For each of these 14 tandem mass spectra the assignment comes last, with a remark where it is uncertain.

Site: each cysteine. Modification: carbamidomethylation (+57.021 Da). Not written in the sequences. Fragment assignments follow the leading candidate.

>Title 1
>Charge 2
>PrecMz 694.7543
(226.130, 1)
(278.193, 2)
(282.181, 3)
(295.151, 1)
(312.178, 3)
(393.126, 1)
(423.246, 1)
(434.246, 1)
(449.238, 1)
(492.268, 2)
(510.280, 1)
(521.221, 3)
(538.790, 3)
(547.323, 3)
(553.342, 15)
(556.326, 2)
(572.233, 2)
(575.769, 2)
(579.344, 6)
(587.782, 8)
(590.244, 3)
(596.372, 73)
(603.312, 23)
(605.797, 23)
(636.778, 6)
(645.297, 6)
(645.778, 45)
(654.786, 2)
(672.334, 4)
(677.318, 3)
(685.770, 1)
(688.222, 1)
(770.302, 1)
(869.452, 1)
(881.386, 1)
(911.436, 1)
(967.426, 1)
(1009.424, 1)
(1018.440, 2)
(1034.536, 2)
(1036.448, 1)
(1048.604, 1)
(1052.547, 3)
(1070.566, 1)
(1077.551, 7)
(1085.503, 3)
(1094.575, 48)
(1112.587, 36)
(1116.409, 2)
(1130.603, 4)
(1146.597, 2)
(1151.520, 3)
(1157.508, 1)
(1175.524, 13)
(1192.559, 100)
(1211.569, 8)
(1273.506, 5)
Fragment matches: nothing assigned
Rank 1: no peptide assigned

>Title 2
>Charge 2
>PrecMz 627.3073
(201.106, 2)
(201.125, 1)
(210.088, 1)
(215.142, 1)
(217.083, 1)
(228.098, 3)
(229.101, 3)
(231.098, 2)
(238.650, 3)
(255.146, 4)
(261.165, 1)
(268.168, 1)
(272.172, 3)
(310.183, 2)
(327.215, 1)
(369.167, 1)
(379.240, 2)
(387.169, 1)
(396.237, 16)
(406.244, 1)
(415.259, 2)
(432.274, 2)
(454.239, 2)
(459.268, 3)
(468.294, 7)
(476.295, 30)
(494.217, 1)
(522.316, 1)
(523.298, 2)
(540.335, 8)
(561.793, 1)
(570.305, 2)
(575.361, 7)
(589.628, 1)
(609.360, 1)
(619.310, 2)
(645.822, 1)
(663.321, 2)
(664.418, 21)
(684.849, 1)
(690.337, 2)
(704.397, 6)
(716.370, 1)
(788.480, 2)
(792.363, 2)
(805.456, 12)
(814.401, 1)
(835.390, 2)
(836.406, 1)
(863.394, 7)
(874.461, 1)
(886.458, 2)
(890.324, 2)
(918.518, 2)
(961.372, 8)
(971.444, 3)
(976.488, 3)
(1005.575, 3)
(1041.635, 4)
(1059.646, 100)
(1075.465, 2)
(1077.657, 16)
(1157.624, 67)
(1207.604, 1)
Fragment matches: nothing assigned
Rank 1: unassigned

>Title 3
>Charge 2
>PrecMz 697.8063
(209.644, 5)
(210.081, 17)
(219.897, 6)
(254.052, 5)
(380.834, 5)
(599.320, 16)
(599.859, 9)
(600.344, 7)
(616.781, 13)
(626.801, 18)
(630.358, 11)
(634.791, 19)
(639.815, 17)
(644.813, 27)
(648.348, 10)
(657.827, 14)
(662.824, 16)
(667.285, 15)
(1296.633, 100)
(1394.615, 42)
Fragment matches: nothing assigned
Rank 1: unassigned

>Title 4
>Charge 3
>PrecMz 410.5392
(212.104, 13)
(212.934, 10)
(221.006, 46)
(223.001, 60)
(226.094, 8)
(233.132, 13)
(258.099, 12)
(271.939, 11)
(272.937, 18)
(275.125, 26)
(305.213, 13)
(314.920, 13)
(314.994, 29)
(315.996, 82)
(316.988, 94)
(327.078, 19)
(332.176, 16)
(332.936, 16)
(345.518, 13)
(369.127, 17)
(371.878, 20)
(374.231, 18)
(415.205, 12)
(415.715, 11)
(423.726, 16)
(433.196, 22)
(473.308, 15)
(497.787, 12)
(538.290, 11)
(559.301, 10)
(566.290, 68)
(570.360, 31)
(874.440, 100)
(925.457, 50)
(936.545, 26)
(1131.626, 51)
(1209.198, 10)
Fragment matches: nothing assigned
Rank 1: not identified

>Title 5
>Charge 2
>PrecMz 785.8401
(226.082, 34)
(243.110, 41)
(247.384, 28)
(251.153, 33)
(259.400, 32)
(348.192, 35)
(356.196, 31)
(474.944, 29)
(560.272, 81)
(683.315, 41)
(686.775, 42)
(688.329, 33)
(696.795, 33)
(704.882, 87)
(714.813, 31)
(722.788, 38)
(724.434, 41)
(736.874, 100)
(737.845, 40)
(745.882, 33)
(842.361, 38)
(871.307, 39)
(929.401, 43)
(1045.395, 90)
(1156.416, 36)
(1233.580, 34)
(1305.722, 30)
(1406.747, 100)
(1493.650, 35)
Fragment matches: nothing assigned
Rank 1: not identified

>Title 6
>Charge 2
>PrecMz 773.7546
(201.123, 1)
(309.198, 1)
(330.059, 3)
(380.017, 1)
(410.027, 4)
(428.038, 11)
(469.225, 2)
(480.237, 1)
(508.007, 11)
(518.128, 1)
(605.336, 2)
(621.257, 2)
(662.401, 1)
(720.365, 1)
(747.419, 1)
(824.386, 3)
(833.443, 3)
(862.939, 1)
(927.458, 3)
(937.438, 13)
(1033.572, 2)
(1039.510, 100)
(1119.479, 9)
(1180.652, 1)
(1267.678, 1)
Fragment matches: nothing assigned
Rank 1: M[Oxidation]S[Phospho]SSDEETLS[Phospho]ER [0.10] or M[Oxidation]S[Phospho]SS[Phospho]DEETLSER [0.10] or M[Oxidation]S[Phospho]S[Phospho]SDEETLSER [0.05] or M[Oxidation]SSS[Phospho]DEETLS[Phospho]ER [0.05]
Same sequence; the site is what is uncertain.

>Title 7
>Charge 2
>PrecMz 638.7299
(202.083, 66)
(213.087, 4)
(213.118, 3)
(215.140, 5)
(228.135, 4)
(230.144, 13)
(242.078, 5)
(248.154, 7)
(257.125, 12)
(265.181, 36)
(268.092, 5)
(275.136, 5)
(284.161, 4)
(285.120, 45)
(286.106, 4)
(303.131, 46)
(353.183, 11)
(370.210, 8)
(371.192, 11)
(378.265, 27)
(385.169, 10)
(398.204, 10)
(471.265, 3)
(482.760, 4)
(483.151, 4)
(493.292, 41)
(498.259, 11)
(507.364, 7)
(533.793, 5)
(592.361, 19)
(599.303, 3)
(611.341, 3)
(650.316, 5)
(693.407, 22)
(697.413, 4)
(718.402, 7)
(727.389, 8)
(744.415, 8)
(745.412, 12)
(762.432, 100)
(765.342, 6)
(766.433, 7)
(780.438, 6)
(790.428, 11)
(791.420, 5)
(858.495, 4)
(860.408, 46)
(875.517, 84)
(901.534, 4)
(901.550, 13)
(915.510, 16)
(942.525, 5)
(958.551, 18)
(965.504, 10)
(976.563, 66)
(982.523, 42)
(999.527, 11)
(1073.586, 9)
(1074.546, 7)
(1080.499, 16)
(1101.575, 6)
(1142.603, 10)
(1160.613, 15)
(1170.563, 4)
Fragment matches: nothing assigned
Rank 1: unassigned

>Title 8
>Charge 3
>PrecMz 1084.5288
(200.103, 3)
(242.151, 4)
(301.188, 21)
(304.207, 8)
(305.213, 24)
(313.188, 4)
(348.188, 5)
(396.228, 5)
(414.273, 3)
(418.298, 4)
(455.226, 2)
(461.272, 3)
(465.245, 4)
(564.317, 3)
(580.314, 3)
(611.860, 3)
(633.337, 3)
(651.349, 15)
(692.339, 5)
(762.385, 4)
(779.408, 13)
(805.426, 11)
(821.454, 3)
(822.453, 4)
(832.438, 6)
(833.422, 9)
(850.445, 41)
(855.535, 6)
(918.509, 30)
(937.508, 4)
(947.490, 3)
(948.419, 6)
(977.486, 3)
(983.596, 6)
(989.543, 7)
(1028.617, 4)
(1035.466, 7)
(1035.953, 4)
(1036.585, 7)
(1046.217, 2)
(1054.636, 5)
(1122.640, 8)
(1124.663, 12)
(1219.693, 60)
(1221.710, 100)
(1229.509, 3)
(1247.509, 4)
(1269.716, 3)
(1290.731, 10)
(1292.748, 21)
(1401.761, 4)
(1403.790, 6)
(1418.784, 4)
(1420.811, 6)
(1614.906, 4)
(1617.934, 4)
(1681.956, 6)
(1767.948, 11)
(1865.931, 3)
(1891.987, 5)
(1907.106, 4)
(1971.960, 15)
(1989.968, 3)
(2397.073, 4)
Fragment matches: 348.188 = y3, 461.272 = y4, 855.535 = y8, 983.596 = y10, 1054.636 = y11, 1247.509 = b11-H3PO4, 1269.716 = y13, 1681.956 = y17, 1907.106 = y19, 2397.073 = b22
Rank 1: AYTDFQNNHSS[Phospho]PKPTTLNTAGAPVVVISNK [0.50] or AYT[Phospho]DFQNNHSSPKPTTLNTAGAPVVVISNK [0.15] or AYTDFQNNHS[Phospho]SPKPTTLNTAGAPVVVISNK [0.15]
Same sequence; the site is what is uncertain.
Organism: Homo sapiens

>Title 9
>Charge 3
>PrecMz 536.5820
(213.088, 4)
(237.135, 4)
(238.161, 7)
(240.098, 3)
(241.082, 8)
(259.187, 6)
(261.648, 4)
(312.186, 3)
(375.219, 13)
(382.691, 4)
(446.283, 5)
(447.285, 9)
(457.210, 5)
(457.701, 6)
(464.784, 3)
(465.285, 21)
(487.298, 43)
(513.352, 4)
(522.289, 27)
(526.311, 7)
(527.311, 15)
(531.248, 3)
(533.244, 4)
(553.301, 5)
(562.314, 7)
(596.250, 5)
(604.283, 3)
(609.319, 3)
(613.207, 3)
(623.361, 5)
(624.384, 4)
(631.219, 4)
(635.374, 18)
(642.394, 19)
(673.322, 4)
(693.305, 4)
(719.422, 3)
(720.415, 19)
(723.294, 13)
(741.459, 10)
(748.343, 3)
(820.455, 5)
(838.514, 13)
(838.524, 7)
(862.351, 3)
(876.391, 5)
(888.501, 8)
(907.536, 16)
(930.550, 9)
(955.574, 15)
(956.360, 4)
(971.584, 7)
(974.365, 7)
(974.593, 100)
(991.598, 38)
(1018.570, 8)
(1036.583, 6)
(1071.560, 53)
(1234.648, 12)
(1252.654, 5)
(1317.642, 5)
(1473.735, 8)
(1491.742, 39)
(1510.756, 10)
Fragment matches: 240.098 = b2-H2O, 241.082 = b2-NH3, 513.352 = y4, 562.314 = y10-H3PO4(2+), 624.384 = y5-H2O, 642.394 = y5, 741.459 = y6, 838.514 = y7, 907.536 = y8-H3PO4, 1036.583 = y9-H3PO4, 1252.654 = y11-H3PO4
Rank 1: QEESES[Phospho]PVERPLK [0.80] or QEES[Phospho]ESPVERPLK [0.10]
Same sequence; the site is what is uncertain.
Organism: Homo sapiens

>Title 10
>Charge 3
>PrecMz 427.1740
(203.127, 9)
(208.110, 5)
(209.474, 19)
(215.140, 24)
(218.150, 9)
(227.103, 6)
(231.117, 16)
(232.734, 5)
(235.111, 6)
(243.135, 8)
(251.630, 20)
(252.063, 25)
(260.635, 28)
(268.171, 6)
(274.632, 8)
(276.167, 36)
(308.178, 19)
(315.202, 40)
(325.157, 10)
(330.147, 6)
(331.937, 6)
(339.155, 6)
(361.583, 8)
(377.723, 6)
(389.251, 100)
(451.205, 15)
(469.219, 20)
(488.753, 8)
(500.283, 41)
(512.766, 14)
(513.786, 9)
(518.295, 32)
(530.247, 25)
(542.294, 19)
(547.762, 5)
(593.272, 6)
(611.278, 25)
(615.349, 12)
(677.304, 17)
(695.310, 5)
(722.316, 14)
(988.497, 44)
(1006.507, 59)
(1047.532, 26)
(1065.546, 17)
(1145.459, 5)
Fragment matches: 276.167 = y2, 308.178 = y5(2+), 389.251 = y3, 500.283 = y4-H2O, 518.295 = y4, 615.349 = y5
Rank 1: SSRS[Phospho]S[Phospho]PELTR [0.40] or SS[Phospho]RSS[Phospho]PELTR [0.25] or S[Phospho]SRSS[Phospho]PELTR [0.15] or SS[Phospho]RS[Phospho]SPELTR [0.05]
Same sequence; the site is what is uncertain.
Organism: Homo sapiens

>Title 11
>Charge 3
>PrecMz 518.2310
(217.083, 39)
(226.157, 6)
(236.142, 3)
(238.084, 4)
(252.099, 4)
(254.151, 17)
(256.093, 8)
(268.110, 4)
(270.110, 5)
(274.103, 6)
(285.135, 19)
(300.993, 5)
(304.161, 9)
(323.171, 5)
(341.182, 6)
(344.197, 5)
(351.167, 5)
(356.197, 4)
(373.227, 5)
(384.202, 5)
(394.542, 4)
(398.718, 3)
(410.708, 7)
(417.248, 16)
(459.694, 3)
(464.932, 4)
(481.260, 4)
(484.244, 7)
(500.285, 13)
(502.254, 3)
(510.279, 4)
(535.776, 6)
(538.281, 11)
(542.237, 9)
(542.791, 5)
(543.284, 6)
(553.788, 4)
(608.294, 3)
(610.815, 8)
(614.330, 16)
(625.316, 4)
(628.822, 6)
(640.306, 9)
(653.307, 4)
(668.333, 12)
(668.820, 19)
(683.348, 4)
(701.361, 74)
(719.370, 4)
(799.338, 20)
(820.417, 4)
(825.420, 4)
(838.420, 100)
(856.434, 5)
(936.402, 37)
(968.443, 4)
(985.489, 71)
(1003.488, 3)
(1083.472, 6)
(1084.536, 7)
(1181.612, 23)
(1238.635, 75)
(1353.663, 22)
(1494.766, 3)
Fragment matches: 217.083 = b2, 254.151 = int GPV, 256.093 = b3-H2O, 270.110 = int DGP, 274.103 = b3, 285.135 = int FH, 304.161 = y2, 344.197 = int PVF, 384.202 = int VFH, 417.248 = y3, 459.694 = y7-H2O(2+), 481.260 = int PVFH, 500.285 = y4-H3PO4, 542.237 = y8(2+), 542.791 = y9-H3PO4(2+), 614.330 = y5-H3PO4, 640.306 = y10(2+), 701.361 = y6-H3PO4, 799.338 = y6, 838.420 = y7-H3PO4, 936.402 = y7, 985.489 = y8-H3PO4, 1083.472 = y8, 1084.536 = y9-H3PO4, 1181.612 = y10-H3PO4, 1238.635 = y11-H3PO4, 1353.663 = y12-H3PO4
Rank 1: TDGPVFHSNT[Phospho]LER [0.98]
Precursor mass error: -0.5 ppm
Bond coverage: 7 of 12
Organism: Homo sapiens

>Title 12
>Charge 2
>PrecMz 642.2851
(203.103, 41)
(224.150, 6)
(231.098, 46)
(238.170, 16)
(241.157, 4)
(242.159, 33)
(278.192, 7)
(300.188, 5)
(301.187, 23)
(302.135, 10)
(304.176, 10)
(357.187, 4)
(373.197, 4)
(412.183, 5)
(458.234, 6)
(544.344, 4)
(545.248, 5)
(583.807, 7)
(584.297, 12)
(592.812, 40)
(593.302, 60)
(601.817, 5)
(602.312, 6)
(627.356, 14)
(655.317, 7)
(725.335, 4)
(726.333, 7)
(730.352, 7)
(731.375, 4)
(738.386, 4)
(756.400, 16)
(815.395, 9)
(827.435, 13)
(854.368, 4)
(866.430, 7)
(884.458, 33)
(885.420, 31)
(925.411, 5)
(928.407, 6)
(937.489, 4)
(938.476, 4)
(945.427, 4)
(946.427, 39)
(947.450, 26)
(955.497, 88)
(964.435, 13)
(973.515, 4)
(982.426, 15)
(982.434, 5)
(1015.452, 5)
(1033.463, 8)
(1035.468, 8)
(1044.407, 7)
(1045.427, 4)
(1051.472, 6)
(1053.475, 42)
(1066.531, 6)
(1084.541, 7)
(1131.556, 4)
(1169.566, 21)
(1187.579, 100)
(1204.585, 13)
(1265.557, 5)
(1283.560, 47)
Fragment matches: 203.103 = a2, 231.098 = b2, 301.187 = y3, 302.135 = b3, 412.183 = b5-H2O, 458.234 = int AETR, 593.302 = p-H3PO4(2+), 627.356 = y6-H3PO4, 725.335 = y6, 756.400 = y7-H3PO4, 827.435 = y8-H3PO4, 884.458 = y9-H3PO4, 925.411 = y8, 955.497 = y10-H3PO4, 982.434 = y9, 1035.468 = y10-H2O, 1053.475 = y10, 1084.541 = y11-H3PO4, 1283.560 = p
Rank 1: TEAGAETRS[Phospho]PGK [0.75] or TEAGAET[Phospho]RSPGK [0.20]
Same sequence; the site is what is uncertain.
Organism: Homo sapiens

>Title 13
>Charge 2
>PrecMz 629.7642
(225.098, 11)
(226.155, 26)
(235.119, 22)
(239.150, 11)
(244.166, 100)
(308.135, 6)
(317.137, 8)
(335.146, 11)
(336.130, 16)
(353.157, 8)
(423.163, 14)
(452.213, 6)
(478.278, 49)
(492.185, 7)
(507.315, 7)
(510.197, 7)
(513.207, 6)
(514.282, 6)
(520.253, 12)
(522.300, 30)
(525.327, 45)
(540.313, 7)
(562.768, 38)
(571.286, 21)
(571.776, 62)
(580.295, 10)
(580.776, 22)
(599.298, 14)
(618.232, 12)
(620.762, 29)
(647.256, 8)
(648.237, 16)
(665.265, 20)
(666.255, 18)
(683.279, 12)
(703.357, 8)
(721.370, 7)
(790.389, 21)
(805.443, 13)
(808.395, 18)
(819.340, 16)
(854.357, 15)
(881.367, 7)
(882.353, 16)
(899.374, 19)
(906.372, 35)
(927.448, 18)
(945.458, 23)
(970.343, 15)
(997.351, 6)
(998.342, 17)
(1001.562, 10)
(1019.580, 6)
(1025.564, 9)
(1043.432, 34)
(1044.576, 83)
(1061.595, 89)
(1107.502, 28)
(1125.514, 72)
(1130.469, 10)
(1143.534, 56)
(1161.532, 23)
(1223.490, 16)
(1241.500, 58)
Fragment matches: 226.155 = y2-H2O, 244.166 = y2, 335.146 = b3-H2O, 336.130 = b3-NH3, 353.157 = b3, 423.163 = b4-NH3, 478.278 = y4, 510.197 = b5-NH3, 580.776 = p-H3PO4(2+), 620.762 = p-H2O(2+), 683.279 = b7-H3PO4, 721.370 = y7-H3PO4, 808.395 = y8-H3PO4, 819.340 = y7, 906.372 = y8, 945.458 = y9-H3PO4, 997.351 = b9-H2O, 998.342 = b9-NH3, 1043.432 = y9, 1130.469 = y10
Rank 1: QSHSSSS[Phospho]PHPK [0.85] or QSHSSS[Phospho]SPHPK [0.10]
Same sequence; the site is what is uncertain.
Precursor mass error: -0.1 ppm
Bond coverage: 6 of 10
Organism: Homo sapiens

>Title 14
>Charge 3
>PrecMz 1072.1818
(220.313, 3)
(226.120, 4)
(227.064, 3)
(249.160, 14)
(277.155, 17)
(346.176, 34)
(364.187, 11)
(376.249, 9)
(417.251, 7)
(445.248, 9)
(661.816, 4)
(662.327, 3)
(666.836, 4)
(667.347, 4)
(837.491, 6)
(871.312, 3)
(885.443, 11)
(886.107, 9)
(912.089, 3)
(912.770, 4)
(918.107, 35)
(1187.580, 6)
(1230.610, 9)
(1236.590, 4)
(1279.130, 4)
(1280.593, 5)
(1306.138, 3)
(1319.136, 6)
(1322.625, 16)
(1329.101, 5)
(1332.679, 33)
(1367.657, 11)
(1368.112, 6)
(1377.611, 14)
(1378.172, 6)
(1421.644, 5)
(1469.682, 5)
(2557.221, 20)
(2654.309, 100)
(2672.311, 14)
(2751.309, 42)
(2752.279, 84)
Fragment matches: 249.160 = a2, 277.155 = b2, 346.176 = b3-H2O, 364.187 = b3, 445.248 = b4-H2O, 666.836 = y12(2+), 837.491 = y7, 1230.610 = y23-H3PO4(2+), 1279.130 = y24-H3PO4(2+), 1332.679 = y12, 1469.682 = y27(2+), 2654.309 = y25-H3PO4, 2752.279 = y25
Rank 1: YLSVPPSPNISTSESRS[Phospho]PPEGDTTLFLSR [0.35] or YLSVPPS[Phospho]PNISTSESRSPPEGDTTLFLSR [0.25] or YLSVPPSPNISTSES[Phospho]RSPPEGDTTLFLSR [0.10] or YLSVPPSPNISTS[Phospho]ESRSPPEGDTTLFLSR [0.05]
Same sequence; the site is what is uncertain.

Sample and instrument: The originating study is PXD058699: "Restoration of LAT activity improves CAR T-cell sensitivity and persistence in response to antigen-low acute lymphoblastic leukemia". Sample: Homo sapiens. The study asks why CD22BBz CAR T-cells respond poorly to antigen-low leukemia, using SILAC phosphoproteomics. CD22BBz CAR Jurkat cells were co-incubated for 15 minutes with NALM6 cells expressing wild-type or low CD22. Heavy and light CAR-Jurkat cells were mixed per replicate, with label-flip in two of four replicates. Protease for the digest: trypsin. Acquired on Q Exactive HF-X. The software merged each recognised isotope cluster into one peak at charge 1.